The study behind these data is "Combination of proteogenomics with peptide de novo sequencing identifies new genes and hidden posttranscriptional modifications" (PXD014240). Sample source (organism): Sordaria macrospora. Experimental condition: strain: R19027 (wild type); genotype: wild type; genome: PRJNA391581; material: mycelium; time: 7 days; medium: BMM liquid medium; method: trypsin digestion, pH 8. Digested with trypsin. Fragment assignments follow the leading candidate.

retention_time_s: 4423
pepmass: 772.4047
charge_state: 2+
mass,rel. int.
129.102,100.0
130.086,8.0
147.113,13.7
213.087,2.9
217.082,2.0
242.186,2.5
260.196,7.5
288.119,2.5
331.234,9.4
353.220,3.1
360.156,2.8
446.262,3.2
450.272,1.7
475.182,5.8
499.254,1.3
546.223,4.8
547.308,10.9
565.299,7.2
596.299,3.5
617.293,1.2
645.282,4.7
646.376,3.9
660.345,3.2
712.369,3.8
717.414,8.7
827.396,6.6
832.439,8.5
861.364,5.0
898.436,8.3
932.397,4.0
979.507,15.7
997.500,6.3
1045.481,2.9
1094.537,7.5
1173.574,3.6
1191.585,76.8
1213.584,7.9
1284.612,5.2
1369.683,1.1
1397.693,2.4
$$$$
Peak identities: 129.102: y1-H2O, 130.086: y1-NH3, 147.113: y1, 213.087: int(PD), 217.082: int(TD), 242.186: y2-H2O, 260.196: y2, 288.119: int(TDA), 331.234: y3, 353.220: b3, 360.156: int(PDF), 446.262: y4, 450.272: b4, 475.182: int(PDFD), 499.254: b9++, 546.223: int(PDFDA), 547.308: y5, 565.299: b5, 596.299: y11++, 646.376: y6, 660.345: y12++, 712.369: b6, 717.414: y7, 827.396: b7, 832.439: y8, 898.436: b8, 979.507: y9, 997.500: b9, 1094.537: y10, 1173.574: y11-H2O, 1191.585: y11, 1213.584: b11, 1284.612: b12, 1397.693: b13
Ranking: {"(-17.03)-QLKPDFDAVTDALK": "99%"}
Precursor error: +1.2 ppm | Intensity explained: 95% | Backbone bonds with an ion: 12 of 13 | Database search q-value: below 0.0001 | From protein: Uncharacterized protein (SMACR_03284, A0A8S9A0A7) | Position in protein: 70-83 | Observed mass: 1542.795 Da | Residues whose order the peaks leave open: Q1-L2